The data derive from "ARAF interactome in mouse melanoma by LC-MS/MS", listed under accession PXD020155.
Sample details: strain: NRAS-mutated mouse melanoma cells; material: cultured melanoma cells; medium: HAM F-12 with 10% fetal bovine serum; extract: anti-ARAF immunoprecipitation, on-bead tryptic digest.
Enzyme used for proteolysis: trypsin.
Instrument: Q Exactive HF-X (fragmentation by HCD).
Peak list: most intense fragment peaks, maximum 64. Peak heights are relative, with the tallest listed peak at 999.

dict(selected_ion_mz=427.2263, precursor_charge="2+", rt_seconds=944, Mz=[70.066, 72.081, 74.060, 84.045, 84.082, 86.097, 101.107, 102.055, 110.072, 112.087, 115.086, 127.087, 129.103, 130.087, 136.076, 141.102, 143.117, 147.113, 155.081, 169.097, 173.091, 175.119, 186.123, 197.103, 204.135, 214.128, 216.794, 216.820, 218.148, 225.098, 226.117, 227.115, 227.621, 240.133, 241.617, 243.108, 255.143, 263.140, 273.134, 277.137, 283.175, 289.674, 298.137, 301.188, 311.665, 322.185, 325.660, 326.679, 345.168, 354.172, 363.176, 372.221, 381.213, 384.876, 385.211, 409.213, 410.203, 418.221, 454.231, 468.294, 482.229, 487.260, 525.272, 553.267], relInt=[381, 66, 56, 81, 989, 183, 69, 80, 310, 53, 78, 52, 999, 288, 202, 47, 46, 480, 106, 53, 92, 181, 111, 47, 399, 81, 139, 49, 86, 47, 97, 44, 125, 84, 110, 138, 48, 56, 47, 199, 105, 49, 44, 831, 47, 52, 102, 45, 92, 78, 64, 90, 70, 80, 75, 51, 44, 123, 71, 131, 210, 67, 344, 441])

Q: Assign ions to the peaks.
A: y1-H2O = 129.103, imm(K-NH3) = 84.082, y3 = 301.188, y1 = 147.113, b5 = 553.267, y2 = 204.135, imm(P) = 70.066, a5 = 525.272, imm(H) = 110.072, y1-NH3 = 130.087, b4 = 482.229, b5 2+ = 277.137, parent-H2O 2+ = 418.221, y2-H2O = 186.123, b4 2+ = 241.617, internal PG = 155.081, y3-H2O = 283.175, b6 2+ = 325.660, internal APG = 226.117, b3 = 345.168, y4 = 372.221, b2 = 214.128, b7 2+ = 354.172, a4 = 454.231, imm(K) = 101.107, internal HAPG = 363.176, internal AP = 169.097, imm(R-NH3) = 112.087, internal PG-CO = 127.087, y5 2+ = 255.143, b2-NH3 = 197.103, internal AP-CO = 141.102

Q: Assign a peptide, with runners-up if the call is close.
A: GRMHAPGK
How sure: high, 99%
Runners-up: n/a